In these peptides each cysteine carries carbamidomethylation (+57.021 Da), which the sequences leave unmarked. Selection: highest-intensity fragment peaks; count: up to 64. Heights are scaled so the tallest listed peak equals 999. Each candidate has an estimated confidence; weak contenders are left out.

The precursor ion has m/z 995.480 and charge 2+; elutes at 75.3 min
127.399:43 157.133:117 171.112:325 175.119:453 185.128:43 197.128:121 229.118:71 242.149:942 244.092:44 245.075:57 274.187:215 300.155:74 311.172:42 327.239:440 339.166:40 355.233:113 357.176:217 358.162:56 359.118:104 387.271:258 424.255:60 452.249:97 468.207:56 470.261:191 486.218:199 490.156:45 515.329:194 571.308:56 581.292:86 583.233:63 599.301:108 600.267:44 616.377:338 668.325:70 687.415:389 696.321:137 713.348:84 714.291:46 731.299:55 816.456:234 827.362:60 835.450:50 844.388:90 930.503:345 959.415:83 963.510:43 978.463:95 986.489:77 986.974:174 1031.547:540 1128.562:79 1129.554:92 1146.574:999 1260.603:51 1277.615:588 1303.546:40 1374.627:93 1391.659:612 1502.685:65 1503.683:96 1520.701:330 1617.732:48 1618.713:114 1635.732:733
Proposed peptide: LGAIDENMDTNEATQLVR
Confidence: 99%
Other contenders: none found
Elemental formula: C81H136N24O32S | Share of listed intensity explained: 89% | Order taken from the database: L1-G2
What each peak is:
157.133 → internal-AI-CO
171.112 → b2
175.119 → y1
185.128 → internal-AI
229.118 → internal-ID
242.149 → b3
244.092 → internal-EN
245.075 → internal-DE
274.187 → y2
300.155 → internal-AID
327.239 → a4
355.233 → b4
357.176 → internal-GAID
358.162 → internal-IDE
359.118 → internal-DEN
387.271 → y3
452.249 → b5-H2O
470.261 → b5
490.156 → internal-DENM
515.329 → y4
571.308 → a6
581.292 → b6-H2O
599.301 → b6
616.377 → y5
687.415 → y6
713.348 → b7
816.456 → y7
827.362 → b8-NH3
844.388 → b8
930.503 → y8
959.415 → b9
986.974 → p-NH3(2+)
1031.547 → y9
1128.562 → y10-H2O
1129.554 → y10-NH3
1146.574 → y10
1277.615 → y11
1303.546 → b12
1374.627 → y12-NH3
1391.659 → y12
1502.685 → y13-H2O
1503.683 → y13-NH3
1520.701 → y13
1618.713 → y14-NH3
1635.732 → y14

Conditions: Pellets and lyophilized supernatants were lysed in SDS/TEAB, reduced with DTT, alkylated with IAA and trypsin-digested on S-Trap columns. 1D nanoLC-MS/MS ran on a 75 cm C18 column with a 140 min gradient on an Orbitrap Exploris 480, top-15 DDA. Digest: trypsin. The mass spectrometer used was Orbitrap Exploris 480, with HCD as the fragmentation method.